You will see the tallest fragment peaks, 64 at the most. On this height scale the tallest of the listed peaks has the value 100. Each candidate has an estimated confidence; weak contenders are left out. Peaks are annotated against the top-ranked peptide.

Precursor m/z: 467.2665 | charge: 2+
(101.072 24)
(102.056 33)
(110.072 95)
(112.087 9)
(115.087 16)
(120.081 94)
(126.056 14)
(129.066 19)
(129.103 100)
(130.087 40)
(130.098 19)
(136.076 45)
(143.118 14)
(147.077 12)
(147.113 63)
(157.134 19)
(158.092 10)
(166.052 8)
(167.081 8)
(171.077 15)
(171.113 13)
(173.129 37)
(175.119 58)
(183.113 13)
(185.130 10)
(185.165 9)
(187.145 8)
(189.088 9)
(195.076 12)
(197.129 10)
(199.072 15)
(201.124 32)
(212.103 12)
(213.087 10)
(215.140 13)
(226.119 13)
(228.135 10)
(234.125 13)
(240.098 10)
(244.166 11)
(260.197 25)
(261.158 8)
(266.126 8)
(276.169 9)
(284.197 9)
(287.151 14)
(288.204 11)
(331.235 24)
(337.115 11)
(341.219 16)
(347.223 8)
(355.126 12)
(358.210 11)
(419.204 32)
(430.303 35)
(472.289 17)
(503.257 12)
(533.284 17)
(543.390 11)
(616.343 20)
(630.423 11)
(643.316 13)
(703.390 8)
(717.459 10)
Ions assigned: 147.113 [y1], 260.197 [y2], 331.235 [y3], 430.303 [y4], 543.390 [y5], 630.423 [y6], 129.103 [y1-H2O], 130.087 [y1-NH3], 199.072 [b2-H2O], 102.056 [a1], 189.088 [a2], 284.197 [internal-IVA]
Sequence: ESSSIVAIK
Confidence: very strong
Next best: none
Modified residues: none | Chemical formula: C40H72N10O15 | Mass error: +0.6 ppm | Explained intensity: 28% | Bond coverage: 6 of 8 | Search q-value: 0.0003 | From protein: Serine/threonine-protein kinase hippo (hpo, Q8T0S6) | Protein positions: 63-71 | Taxon: Drosophila melanogaster | Precursor neutral mass: 932.518 Da | Residues the ladder does not order: E1-S3

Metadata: The sample originates from Drosophila melanogaster. The digesting enzyme was trypsin. Setup: Q Exactive, HCD.